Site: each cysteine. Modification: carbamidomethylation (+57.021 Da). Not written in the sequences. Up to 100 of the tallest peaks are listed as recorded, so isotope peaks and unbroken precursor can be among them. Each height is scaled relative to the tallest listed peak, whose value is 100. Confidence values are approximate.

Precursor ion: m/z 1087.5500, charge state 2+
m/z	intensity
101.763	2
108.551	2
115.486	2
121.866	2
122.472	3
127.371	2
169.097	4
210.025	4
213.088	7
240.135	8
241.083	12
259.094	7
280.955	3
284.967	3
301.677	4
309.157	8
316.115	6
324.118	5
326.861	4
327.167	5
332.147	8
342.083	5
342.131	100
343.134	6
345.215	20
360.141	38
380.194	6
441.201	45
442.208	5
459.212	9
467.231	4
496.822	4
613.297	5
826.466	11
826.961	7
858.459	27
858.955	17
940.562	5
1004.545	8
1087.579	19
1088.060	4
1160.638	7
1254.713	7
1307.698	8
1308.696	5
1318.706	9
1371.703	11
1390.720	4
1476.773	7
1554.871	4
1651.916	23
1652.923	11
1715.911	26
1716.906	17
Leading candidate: [+42.0106]-SETVPAASASAGVAAM[+15.9949]EKLPTK
Estimated probability: 90%
Chemical formula: C92H156N24O34S
Monoisotopic mass: 2173.0936 Da
Error: -3.8 ppm
Cleavages seen: 8 of 21
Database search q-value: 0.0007
Source protein: Histone H1t (H1-6, P22492)
Taxon: Homo sapiens
Precursor neutral mass: 2173.085 Da
Residues the ladder does not order: S1-E2, P5-A7, S8-A9, S10-A11, G12-V13, A14-L19, P20-K22
Annotated peaks: 169.097 PA internal, 240.135 PAA internal, 241.083 b2-H2O, 259.094 b2, 327.167 PAAS internal, 332.147 a3, 342.131 b3-H2O, 343.134 b3-H2O M+1, 345.215 y3, 360.141 b3, 441.201 b4-H2O, 442.208 b4-H2O M+1, 459.212 b4, 858.459 y18++, 858.955 y18++ M+1, 1004.545 y9, 1160.638 y11, 1254.713 y13-CH4SO, 1318.706 y13, 1476.773 y15, 1651.916 y18-CH4SO, 1652.923 y18-CH4SO M+1, 1715.911 y18, 1716.906 y18 M+1

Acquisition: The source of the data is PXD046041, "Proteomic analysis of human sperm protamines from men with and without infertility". The specimen is from Homo sapiens. Sample conditions: material: sperm; extract: acid-extracted protamines, gel bands of protamine 1 and 2. Digestion was done with trypsin. Run on Orbitrap Fusion Lumos.